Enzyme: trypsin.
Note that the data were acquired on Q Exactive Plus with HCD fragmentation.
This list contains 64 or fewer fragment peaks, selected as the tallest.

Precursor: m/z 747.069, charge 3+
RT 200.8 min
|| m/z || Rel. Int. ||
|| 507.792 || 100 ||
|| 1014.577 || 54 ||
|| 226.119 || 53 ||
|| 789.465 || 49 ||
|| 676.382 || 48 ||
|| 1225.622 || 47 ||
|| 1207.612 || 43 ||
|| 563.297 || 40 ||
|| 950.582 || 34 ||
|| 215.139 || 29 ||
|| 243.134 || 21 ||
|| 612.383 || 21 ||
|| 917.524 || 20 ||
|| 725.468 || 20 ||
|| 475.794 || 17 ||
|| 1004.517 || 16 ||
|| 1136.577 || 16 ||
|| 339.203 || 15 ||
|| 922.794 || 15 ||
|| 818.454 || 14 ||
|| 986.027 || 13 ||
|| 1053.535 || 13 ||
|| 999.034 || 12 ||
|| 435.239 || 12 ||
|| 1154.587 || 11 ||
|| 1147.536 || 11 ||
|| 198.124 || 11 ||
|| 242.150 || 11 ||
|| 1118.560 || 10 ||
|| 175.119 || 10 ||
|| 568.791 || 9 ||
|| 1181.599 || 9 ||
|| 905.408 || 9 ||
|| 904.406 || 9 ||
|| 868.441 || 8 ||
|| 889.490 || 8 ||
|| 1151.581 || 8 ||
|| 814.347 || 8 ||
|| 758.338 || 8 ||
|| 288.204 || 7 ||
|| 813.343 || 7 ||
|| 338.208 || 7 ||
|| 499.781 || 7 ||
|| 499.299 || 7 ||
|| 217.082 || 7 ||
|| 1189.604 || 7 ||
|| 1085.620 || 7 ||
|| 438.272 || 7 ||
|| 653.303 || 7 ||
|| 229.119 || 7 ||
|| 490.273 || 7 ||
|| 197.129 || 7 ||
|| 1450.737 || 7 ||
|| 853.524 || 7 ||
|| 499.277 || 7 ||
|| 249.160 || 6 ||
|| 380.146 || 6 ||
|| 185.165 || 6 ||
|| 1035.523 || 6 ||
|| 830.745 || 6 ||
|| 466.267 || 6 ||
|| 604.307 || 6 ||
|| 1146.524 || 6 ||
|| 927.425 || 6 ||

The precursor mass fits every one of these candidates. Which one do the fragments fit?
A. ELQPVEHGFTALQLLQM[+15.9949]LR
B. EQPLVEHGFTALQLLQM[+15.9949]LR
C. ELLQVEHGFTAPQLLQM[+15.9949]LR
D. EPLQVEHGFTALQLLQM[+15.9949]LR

C, ELLQVEHGFTAPQLLQM[+15.9949]LR.

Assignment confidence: 99%
Fragment matches:
175.12	y1
198.12	int. PQ-CO
215.14	a2
226.12	int. PQ
229.12	int. VE
242.15	int. LQ
243.13	b2
288.20	y2
338.21	b3-H2O
339.20	int. PQL
435.24	y3
466.27	b4-H2O
475.79	y8-CH4SO²⁺
499.28	y8-NH3²⁺
499.30	y4-CH4SO
499.78	y8-NH3²⁺ 13C
507.79	y8²⁺
563.30	y4
568.79	b10-H2O²⁺
604.31	b11-H2O²⁺
612.38	y5-CH4SO
676.38	y5
725.47	y6-CH4SO
789.47	y6
853.52	y7-CH4SO
917.52	y7
950.58	y8-CH4SO
999.03	y17²⁺
1014.58	y8
1035.52	b9-H2O
1053.54	b9
1085.62	y9
1136.58	b10-H2O
1154.59	b10
1207.61	b11-H2O
1225.62	b11
1450.74	b13